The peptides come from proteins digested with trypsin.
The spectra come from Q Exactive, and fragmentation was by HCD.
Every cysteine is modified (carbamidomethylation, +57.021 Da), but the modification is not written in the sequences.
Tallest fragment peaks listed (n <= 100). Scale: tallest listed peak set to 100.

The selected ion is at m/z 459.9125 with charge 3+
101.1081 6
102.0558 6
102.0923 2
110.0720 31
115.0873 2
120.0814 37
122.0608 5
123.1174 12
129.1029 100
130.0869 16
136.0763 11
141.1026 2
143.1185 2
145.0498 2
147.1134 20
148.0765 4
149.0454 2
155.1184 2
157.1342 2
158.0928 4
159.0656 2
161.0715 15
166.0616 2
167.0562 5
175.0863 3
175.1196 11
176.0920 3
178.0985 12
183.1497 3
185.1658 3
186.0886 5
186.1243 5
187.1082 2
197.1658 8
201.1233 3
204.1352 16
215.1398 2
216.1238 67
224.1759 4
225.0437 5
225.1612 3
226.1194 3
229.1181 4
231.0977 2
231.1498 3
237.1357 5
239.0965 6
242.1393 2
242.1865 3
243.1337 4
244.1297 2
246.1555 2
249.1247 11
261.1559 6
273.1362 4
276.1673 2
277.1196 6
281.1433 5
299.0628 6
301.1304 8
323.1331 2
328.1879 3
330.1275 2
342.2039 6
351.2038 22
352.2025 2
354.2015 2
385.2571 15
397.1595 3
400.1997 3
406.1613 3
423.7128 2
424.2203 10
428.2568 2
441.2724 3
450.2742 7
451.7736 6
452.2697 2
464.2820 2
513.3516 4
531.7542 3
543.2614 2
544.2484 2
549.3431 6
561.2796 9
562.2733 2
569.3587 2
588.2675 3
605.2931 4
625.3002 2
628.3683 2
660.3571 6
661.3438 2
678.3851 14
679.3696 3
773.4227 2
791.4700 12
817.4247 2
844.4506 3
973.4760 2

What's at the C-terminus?
K, that is, lysine.

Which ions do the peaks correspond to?
147.11 (y1), 261.16 (y2), 424.22 (y3), 561.28 (y4), 281.14 (y4^2), 276.17 (b2), 605.29 (b5), 129.10 (y1-H2O), 130.09 (y1-NH3), 244.13 (y2-NH3), 544.25 (y4-NH3), 543.26 (y9-NH3^2), 588.27 (b5-NH3), 101.11 (a1), 330.13 (internal-EEA), 400.20 (internal-VHY), 406.16 (internal-FEE), 102.06 (imm(E)), 110.07 (imm(H)), 120.08 (imm(F)), 136.08 (imm(Y))

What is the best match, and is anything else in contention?
KFEEALVHYNK (prob. 99%)
Probably co-isolated: KLEVVFGK (2+, m/z 460.29): 204.14 (y2), 242.19 (b2), 351.20 (y3), 450.27 (y4), 549.34 (y5), 678.39 (y6), 791.47 (y7)